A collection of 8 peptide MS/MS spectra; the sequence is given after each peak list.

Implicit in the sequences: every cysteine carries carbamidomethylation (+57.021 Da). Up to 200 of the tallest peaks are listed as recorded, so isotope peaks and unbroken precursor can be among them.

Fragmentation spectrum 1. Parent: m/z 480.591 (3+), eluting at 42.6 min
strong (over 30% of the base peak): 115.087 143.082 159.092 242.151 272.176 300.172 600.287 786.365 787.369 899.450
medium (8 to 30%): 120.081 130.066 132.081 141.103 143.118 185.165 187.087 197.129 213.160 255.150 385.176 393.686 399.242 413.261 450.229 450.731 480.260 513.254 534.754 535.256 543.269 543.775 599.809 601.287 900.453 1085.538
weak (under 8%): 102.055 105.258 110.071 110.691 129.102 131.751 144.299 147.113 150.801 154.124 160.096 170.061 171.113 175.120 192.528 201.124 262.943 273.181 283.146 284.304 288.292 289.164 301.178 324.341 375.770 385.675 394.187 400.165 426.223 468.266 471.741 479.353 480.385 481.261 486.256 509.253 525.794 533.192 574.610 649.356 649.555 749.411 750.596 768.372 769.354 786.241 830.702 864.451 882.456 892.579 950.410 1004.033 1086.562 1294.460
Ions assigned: 175.120 y1 +R, 289.164 y2 +N, 426.223 y3 +H, 513.254 y4 +S, 600.287 y5 +S, 786.365 y6 +W, 393.686 y6 2+, 899.450 y7 +L, 450.229 y7 2+, 1085.538 y8 +W, 543.269 y8 2+, 599.809 y9 2+ +L, 143.082 b2 +AA, 242.151 b3 +V, 385.176 y6-NH3 2+, 534.754 y8-NH3 2+, 115.087 a2, 143.118 internal AV-CO, 171.113 internal AV, 185.165 internal VL-CO, 213.160 internal VL, 272.176 internal LW-CO, 300.172 internal LW, 399.242 internal VLW, 110.071 imm. H, 159.092 imm. W, 160.096 imm. W isotope, 273.181 internal LW-CO isotope, 301.178 internal LW isotope, 385.675 y6-NH3 2+ isotope, 394.187 y6 2+ isotope, 450.731 y7 2+ isotope, 535.256 y8-NH3 2+ isotope, 543.775 y8 2+ isotope, 601.287 y5 isotope, 787.369 y6 isotope, 900.453 y7 isotope
Suggested sequence: AAVLWLWSSHNR, secure

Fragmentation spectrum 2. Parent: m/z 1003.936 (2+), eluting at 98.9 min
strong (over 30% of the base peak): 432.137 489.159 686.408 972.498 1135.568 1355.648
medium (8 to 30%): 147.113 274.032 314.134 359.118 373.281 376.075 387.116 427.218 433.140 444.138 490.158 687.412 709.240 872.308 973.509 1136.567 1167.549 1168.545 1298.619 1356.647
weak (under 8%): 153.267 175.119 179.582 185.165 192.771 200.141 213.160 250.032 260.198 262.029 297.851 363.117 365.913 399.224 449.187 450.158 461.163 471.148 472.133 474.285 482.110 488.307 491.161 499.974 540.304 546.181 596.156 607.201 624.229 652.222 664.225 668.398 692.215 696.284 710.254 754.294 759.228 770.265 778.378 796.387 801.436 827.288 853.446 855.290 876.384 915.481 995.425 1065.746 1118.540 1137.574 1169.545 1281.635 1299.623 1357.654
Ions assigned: 147.113 y1 +K, 260.198 y2 +I, 373.281 y3 +L, 488.307 y4 +D, 686.408 y6 +PT, 801.436 y7 +D, 915.481 y8 +N, 972.498 y9 +G, 1135.568 y10 +Y, 1298.619 y11 +Y, 1355.648 y12 +G, 668.398 y6-H2O, 1118.540 y10-NH3, 855.290 b7-NH3, 995.425 prec-NH3 2+, 314.134 internal DPT, 427.218 internal PTDL, 450.158 internal YGND, 540.304 internal PTDLI, 687.412 y6 isotope, 973.509 y9 isotope, 1136.567 y10 isotope, 1137.574 y10 2nd isotope, 1299.623 y11 isotope, 1356.647 y12 isotope, 1357.654 y12 2nd isotope
Suggested sequence: [Carbamyl]-N[Deamidated]ICGYGYYGNDPTDLIK, probable; or [Carbamyl]-NICGYGYYGNDPTDLIK picked at isotope +1, outside chance

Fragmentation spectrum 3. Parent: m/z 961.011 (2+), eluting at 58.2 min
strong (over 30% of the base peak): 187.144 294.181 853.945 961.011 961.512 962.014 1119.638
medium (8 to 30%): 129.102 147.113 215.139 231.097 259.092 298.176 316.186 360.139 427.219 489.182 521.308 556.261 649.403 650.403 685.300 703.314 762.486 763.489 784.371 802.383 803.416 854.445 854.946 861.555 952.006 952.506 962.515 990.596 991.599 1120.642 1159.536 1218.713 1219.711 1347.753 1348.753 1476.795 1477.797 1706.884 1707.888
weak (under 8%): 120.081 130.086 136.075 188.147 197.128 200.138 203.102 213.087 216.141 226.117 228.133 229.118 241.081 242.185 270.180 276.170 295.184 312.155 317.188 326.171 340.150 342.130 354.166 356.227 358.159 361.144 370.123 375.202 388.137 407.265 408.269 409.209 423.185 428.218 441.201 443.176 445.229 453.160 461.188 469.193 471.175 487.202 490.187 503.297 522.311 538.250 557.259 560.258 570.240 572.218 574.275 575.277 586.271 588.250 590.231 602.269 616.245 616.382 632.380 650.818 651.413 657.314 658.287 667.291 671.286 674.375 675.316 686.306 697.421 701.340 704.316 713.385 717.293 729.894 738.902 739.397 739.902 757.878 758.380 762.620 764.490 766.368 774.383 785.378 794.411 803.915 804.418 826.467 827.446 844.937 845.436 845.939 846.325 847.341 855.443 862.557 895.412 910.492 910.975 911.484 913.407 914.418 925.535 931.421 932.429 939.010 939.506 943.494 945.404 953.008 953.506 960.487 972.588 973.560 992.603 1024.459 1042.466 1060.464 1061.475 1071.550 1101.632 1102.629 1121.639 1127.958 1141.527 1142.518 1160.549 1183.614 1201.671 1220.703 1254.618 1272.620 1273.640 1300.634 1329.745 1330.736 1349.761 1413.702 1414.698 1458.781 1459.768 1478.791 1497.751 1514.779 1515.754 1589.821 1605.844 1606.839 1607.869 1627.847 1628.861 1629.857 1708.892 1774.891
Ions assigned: 147.113 y1 +K, 294.181 y2 +F, 407.265 y3 +I, 521.308 y4 +N, 649.403 y5 +K, 762.486 y6 +L, 861.555 y7 +V, 990.596 y8 +E, 1119.638 y9 +E, 1218.713 y10 +V, 1347.753 y11 +E, 674.375 y11 2+, 1476.795 y12 +E, 738.902 y12 2+, 1605.844 y13 +E, 803.416 y13 2+, 1706.884 y14 +T, 853.945 y14 2+, 910.492 y15 2+ +L, 215.139 b2 +TL, 316.186 b3 +T, 445.229 b4 +E, 574.275 b5 +E, 703.314 b6 +E, 802.383 b7 +V, 931.421 b8 +E, 1060.464 b9 +E, 1159.536 b10 +V, 1272.620 b11 +L, 757.878 b13 2+ +KN, 1627.847 b14 +I, 129.102 y1-H2O, 130.086 y1-NH3, 276.170 y2-H2O, 503.297 y4-H2O, 632.380 y5-NH3, 972.588 y8-H2O, 1101.632 y9-H2O, 1201.671 y10-NH3, 1329.745 y11-H2O, 1458.781 y12-H2O, 1459.768 y12-NH3, 729.894 y12-H2O 2+, 794.411 y13-H2O 2+, 844.937 y14-H2O 2+, 197.128 b2-H2O, 298.176 b3-H2O, 427.219 b4-H2O, 556.261 b5-H2O, 685.300 b6-H2O, 784.371 b7-H2O, 913.407 b8-H2O, 1042.466 b9-H2O, 1141.527 b10-H2O, 1254.618 b11-H2O, 187.144 a2, 675.316 a6, 774.383 a7, 952.006 prec-H2O 2+, 961.011 prec 2+, 200.138 internal NI-CO, 203.102 internal TE-CO, 213.087 internal TE-H2O, 228.133 internal NI, 229.118 internal EV, 231.097 internal TE, 241.081 internal EE-H2O, 242.185 internal LK, 259.092 internal EE, 340.150 internal EEV-H2O, 342.130 internal TEE-H2O, 356.227 internal LKN, 358.159 internal EEV, 360.139 internal TEE, 370.123 internal EEE-H2O, 375.202 internal NIF, 388.137 internal EEE, 487.202 internal EEEV, 489.182 internal TEEE, 120.081 imm. F, 188.147 a2 isotope, 216.141 b2 isotope, 295.184 y2 isotope, 317.188 b3 isotope, 361.144 internal TEE isotope, 408.269 y3 isotope, 490.187 internal TEEE isotope, 522.311 y4 isotope, 557.259 b5-H2O isotope, 575.277 b5 isotope, 650.403 y5 isotope, 651.413 y5 2nd isotope, 686.306 b6-H2O isotope, 704.316 b6 isotope, 758.380 b13 2+ isotope, 763.489 y6 isotope, 764.490 y6 2nd isotope, 785.378 b7-H2O isotope, 803.915 y13 2+ isotope, 804.418 y13 2+ 2nd isotope, 845.436 y14-H2O 2+ isotope, 845.939 y14-H2O 2+ 2nd isotope, 854.445 y14 2+ isotope, 854.946 y14 2+ 2nd isotope, 855.443 y14 2+ 3rd isotope, 862.557 y7 isotope, 914.418 b8-H2O isotope, 932.429 b8 isotope, 952.506 prec-H2O 2+ isotope, 953.008 prec-H2O 2+ 2nd isotope, 953.506 prec-H2O 2+ 3rd isotope, 961.512 prec 2+ isotope, 962.014 prec 2+ 2nd isotope, 962.515 prec 2+ 3rd isotope, 991.599 y8 isotope, 992.603 y8 2nd isotope, 1061.475 b9 isotope, 1102.629 y9-H2O isotope, 1120.642 y9 isotope, 1121.639 y9 2nd isotope, 1160.549 b10 isotope, 1219.711 y10 isotope, 1348.753 y11 isotope, 1349.761 y11 2nd isotope, 1477.797 y12 isotope, 1478.791 y12 2nd isotope, 1606.839 y13 isotope, 1628.861 b14 isotope, 1629.857 b14 2nd isotope, 1707.888 y14 isotope, 1708.892 y14 2nd isotope
Suggested sequence: TLTEEEVEEVLKNIFK, secure

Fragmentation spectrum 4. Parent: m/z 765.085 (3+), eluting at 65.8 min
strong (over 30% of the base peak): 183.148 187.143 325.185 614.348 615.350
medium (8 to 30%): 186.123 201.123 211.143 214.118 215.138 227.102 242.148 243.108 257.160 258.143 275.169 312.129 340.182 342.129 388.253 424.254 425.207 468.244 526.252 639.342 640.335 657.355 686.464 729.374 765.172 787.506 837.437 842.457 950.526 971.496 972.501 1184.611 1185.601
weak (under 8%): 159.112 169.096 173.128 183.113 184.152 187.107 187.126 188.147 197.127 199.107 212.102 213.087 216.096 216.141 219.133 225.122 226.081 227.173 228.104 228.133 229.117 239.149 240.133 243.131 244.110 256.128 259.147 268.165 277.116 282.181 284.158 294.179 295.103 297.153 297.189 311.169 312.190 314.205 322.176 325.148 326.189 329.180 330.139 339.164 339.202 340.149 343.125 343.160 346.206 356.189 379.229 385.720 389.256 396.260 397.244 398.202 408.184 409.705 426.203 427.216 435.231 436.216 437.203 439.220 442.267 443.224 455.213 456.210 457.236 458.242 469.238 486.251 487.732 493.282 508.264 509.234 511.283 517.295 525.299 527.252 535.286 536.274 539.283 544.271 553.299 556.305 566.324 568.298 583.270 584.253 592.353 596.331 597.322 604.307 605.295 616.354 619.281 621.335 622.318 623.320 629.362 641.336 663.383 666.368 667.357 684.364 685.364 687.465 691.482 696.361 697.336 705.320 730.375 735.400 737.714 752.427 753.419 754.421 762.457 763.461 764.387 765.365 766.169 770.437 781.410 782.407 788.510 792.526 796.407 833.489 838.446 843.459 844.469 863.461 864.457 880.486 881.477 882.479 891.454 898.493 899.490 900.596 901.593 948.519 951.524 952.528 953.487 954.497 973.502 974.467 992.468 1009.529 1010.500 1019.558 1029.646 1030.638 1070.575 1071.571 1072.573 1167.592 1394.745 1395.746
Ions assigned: 275.169 y2 +QK, 388.253 y3 +I, 517.295 y4 +E, 614.348 y5 +P, 729.374 y6 +D, 842.457 y7 +I, 971.496 y8 +E, 486.251 y8 2+, 1070.575 y9 +V, 1184.611 y10 +N, 1394.745 y12 +PL, 215.138 b2 +TI, 329.180 b3 +N, 457.236 b4 +Q, 544.271 b5 +S, 657.355 b6 +L, 770.437 b7 +L, 898.493 b8 +Q, 257.160 y2-H2O, 258.143 y2-NH3, 596.331 y5-H2O, 597.322 y5-NH3, 356.189 y6-H2O 2+, 953.487 y8-H2O, 1167.592 y10-NH3, 197.127 b2-H2O, 311.169 b3-H2O, 639.342 b6-H2O, 752.427 b7-H2O, 880.486 b8-H2O, 187.143 a2, 629.362 a6, 173.128 internal SL-CO, 183.113 internal SL-H2O, 183.148 internal PL-CO, 186.123 internal NV-CO, 199.107 internal PE-CO, 201.123 internal SL, 211.143 internal PL, 213.087 internal DP, 214.118 internal NV, 216.096 internal QS, 225.122 internal EI-H2O, 227.102 internal PE, 227.173 internal LL, 228.133 internal IN, 229.117 internal VE, 242.148 internal LQ, 243.108 internal NQ, 243.131 internal EI, 312.129 internal NQS-H2O, 314.205 internal SLL, 322.176 internal PEI-H2O, 325.148 internal NVE-H2O, 325.185 internal PLN, 330.139 internal NQS, 339.202 internal LQP, 340.182 internal PEI, 342.129 internal DPE, 343.160 internal NVE, 424.254 internal PLNV, 443.224 internal INQS, 455.213 internal EIDP, 468.244 internal PEIQ, 184.152 internal PL-CO isotope, 187.126 internal NV-CO isotope, 188.147 a2 isotope, 216.141 b2 isotope, 228.104 internal PE isotope, 244.110 internal NQ isotope, 259.147 y2-NH3 isotope, 326.189 internal PLN isotope, 389.256 y3 isotope, 458.242 b4 isotope, 615.350 y5 isotope, 616.354 y5 2nd isotope, 730.375 y6 isotope, 843.459 y7 isotope, 844.469 y7 2nd isotope, 899.490 b8 isotope, 954.497 y8-H2O isotope, 972.501 y8 isotope, 973.502 y8 2nd isotope, 1071.571 y9 isotope, 1072.573 y9 2nd isotope, 1395.746 y12 isotope
Suggested sequence: TINQSLLQPLNVEIDPEIQK picked at isotope +1, probable

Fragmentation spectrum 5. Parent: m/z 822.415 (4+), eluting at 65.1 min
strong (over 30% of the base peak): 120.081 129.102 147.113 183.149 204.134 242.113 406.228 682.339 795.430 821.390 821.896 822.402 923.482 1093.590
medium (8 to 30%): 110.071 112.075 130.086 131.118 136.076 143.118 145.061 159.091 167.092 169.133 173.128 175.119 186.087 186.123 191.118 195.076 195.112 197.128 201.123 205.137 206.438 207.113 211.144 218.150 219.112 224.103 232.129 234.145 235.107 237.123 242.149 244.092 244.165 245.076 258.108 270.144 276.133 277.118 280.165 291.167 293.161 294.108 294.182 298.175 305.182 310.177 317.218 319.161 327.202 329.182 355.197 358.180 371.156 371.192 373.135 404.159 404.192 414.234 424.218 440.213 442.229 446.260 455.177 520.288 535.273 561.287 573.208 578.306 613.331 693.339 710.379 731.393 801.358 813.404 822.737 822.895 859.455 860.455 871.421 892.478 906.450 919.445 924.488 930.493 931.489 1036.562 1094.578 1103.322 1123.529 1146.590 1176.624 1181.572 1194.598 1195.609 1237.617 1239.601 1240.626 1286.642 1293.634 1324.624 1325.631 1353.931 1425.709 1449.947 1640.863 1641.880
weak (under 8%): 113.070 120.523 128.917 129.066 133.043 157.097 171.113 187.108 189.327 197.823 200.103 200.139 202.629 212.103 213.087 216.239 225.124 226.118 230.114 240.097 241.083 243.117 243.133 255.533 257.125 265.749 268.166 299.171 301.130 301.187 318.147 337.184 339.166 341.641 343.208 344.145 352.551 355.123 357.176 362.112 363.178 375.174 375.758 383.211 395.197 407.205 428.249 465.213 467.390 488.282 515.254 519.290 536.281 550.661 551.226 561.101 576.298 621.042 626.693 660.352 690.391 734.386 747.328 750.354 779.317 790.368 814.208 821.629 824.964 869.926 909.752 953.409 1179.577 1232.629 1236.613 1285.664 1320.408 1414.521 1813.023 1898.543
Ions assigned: 147.113 y1 +K, 204.134 y2 +G, 317.218 y3 +L, 446.260 y4 +E, 561.287 y5 +D, 660.352 y6 +V, 731.393 y7 +A, 859.455 y9 +GA, 930.493 y10 +A, 1194.598 y12 +TY, 1640.863 y16, 1237.617 y23 2+, 145.061 b2 +SG, 242.113 b3 +P, 355.197 b4 +L, 442.229 b5 +S, 129.102 y1-H2O, 130.086 y1-NH3, 186.123 y2-H2O, 187.108 y2-NH3, 428.249 y4-H2O, 1179.577 y22-NH3 2+, 1293.634 y24-NH3 2+, 224.103 b3-H2O, 337.184 b4-H2O, 424.218 b5-H2O, 327.202 a4, 414.234 a5, 200.103 internal AGA, 242.149 internal AAV, 268.166 internal GPL, 280.165 internal PLS-H2O, 298.175 internal PLS, 299.171 internal GAAV, 329.182 internal SLQ, 339.166 internal QEV-H2O, 344.145 internal EVD, 355.123 internal DEQ-H2O, 357.176 internal QEV, 363.178 internal PQH, 371.192 internal LQE, 373.135 internal DEQ, 110.071 imm. H, 136.076 imm. Y, 205.137 y2 isotope, 243.117 b3 isotope, 860.455 y9 isotope, 931.489 y10 isotope, 1195.609 y12 isotope, 1641.880 y16 isotope
Suggested sequence: SGPLSLQEVDEQPQHPLHVTYAGAAVDELGK picked at isotope +1, probable

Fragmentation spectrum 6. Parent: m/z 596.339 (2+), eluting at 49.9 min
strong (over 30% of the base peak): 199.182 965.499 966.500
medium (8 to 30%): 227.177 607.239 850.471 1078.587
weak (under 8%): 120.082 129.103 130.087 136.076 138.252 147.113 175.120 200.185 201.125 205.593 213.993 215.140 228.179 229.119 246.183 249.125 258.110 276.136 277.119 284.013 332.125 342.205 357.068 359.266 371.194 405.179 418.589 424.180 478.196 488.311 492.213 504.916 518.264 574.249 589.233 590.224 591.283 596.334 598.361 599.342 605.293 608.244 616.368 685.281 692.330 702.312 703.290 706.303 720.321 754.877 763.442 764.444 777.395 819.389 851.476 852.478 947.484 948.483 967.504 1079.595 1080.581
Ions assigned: 147.113 y1 +K, 246.183 y2 +V, 359.266 y3 +I, 488.311 y4 +E, 616.368 y5 +Q, 763.442 y6 +F, 850.471 y7 +S, 965.499 y8 +D, 1078.587 y9 +I, 227.177 b2 +LI, 342.205 b3 +D, 129.103 y1-H2O, 130.087 y1-NH3, 598.361 y5-H2O, 599.342 y5-NH3, 947.484 y8-H2O, 199.182 a2, 596.334 prec 2+, 201.125 internal ID-CO, 229.119 internal ID, 258.110 internal QE, 276.136 internal FQ, 371.194 internal QEI, 405.179 internal FQE, 478.196 internal DSFQ, 492.213 internal SFQE, 518.264 internal FQEI, 120.082 imm. F, 200.185 a2 isotope, 228.179 b2 isotope, 764.444 y6 isotope, 851.476 y7 isotope, 852.478 y7 2nd isotope, 948.483 y8-H2O isotope, 966.500 y8 isotope, 967.504 y8 2nd isotope, 1079.595 y9 isotope
Suggested sequence: LIDSFQEIVK, secure

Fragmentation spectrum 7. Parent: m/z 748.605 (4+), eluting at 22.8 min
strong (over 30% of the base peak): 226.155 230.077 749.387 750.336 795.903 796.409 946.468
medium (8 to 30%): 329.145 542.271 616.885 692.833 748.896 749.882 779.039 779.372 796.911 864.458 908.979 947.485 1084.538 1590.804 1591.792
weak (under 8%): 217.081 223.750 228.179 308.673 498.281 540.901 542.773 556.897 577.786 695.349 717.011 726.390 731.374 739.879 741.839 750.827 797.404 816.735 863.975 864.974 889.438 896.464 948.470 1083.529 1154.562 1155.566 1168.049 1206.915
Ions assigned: 498.281 y4, 726.390 y6 +VE, 889.438 y7 +Y, 946.468 y8 +G, 1083.529 y9 +H, 542.271 y9 2+, 1154.562 y10 +A, 577.786 y10 2+, 1590.804 y14, 795.903 y14 2+, 230.077 b2 +ND, 329.145 b3 +V, 542.773 y9 2+ isotope, 796.409 y14 2+ isotope, 796.911 y14 2+ 2nd isotope, 1155.566 y10 isotope
Suggested sequence: NDVTDIADDGCPKPPEIAHGYVEHSVR, probable

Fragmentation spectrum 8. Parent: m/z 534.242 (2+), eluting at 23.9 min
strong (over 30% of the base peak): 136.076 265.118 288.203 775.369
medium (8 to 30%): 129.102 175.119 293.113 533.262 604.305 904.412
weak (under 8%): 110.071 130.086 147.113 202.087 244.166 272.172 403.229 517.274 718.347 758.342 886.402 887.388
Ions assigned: 175.119 y1 +R, 288.203 y2 +I, 403.229 y3 +D, 517.274 y4 +N, 604.305 y5 +S, 718.347 y6 +N, 775.369 y7 +G, 904.412 y8 +E, 293.113 b2 +YE, 758.342 y7-NH3, 886.402 y8-H2O, 887.388 y8-NH3, 265.118 a2, 136.076 imm. Y
Suggested sequence: YEGNSNDIR, secure

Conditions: Material from Homo sapiens was analysed. Fragmentation technique: HCD.